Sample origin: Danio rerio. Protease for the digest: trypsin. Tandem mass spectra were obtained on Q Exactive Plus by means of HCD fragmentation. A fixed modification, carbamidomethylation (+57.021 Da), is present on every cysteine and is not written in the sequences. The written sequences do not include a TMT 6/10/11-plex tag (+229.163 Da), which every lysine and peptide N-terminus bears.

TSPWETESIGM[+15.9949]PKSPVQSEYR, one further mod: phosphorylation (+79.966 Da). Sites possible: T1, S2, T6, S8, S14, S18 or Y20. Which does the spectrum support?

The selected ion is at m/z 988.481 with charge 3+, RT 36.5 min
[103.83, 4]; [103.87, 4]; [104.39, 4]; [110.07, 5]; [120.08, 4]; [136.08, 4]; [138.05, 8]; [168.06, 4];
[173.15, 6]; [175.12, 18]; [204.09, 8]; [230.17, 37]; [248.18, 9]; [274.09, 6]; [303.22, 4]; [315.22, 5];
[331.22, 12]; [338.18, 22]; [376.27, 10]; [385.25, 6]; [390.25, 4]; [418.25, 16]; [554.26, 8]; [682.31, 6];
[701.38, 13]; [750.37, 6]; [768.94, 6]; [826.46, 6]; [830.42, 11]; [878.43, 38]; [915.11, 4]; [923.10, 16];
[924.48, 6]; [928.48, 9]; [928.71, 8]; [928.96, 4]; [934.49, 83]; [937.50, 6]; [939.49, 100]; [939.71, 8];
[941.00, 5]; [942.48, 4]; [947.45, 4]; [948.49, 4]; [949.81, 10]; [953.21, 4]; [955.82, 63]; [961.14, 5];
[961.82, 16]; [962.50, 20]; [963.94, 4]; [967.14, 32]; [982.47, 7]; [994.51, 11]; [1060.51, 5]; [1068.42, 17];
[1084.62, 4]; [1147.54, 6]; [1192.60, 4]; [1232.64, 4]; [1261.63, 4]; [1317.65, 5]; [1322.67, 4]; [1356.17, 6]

A modification at S14 accounts for y4 at 554.26, y5 at 682.31 and y7 at 878.43, whereas one at S18 does not. y10++ at 750.37, b8 at 1147.54 and b10 at 1317.65 can be explained by S14 but not by S8. Ion evidence (y2 at 338.18, y4 at 554.26 and y7 at 878.43) fits S14, not Y20. Site = S14; peptide = TSPWETESIGM[+15.9949]PKS[+79.9663]PVQSEYR.

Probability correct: 0.99
Marked peaks:
- prec-H3PO4+++, 955.82
- y7, 878.43
- whole tag, 230.17
- prec-CH4SO+++, 967.14
- y2, 338.18
- y1, 175.12
- b2, 418.25
- b4, 701.38
- b1, 331.22
- b14-H3PO4++, 994.51
- b5, 830.42
- y4, 554.26
- prec-H2O+++, 982.47
- b8, 1147.54
- y10++, 750.37
- y5, 682.31
- b10, 1317.65
- b7, 1060.51
- y8-H3PO4, 947.45
- a1, 303.22
- a2, 390.25
- imm(Y), 136.08